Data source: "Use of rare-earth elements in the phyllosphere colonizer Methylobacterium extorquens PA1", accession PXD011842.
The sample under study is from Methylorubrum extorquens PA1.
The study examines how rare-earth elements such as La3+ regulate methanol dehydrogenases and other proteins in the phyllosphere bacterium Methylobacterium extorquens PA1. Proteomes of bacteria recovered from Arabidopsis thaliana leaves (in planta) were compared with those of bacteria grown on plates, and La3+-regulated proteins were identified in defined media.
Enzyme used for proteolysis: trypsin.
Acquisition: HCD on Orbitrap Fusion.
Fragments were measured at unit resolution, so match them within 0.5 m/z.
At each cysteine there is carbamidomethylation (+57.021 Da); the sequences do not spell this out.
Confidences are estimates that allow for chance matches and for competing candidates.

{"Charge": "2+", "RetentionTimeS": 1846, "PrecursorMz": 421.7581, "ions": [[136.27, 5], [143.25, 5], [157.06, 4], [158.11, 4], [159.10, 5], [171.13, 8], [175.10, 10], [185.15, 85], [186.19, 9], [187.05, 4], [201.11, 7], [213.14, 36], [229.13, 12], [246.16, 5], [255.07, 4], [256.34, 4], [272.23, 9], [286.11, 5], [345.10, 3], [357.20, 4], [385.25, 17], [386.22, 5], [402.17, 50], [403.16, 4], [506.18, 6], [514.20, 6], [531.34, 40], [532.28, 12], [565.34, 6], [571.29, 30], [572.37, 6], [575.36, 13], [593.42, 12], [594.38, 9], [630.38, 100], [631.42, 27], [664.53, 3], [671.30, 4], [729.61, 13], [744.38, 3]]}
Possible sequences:
1) IVVEGVAR, 99%
Share of listed intensity explained: 72%; Bond coverage: 7 of 7; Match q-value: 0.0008; Protein: UDP-N-acetylglucosamine 1-carboxyvinyltransferase (murA, A9W480); Residues: 224-231; Neutral mass: 841.502 Da
Peak identities: 630.38 [y6], 185.15 [a2], 402.17 [y4], 531.34 [y5], 213.14 [b2], 631.42 [y6 iso1], 385.25 [y4-NH3], 729.61 [y7], 229.13 [y2-NH3], 532.28 [y5 iso1], 175.10 [y1], 514.20 [y5-NH3], 386.22 [y4-NH3 iso1], 246.16 [y2], 157.06 [y1-H2O], 403.16 [y4 iso1], 345.10 [y3]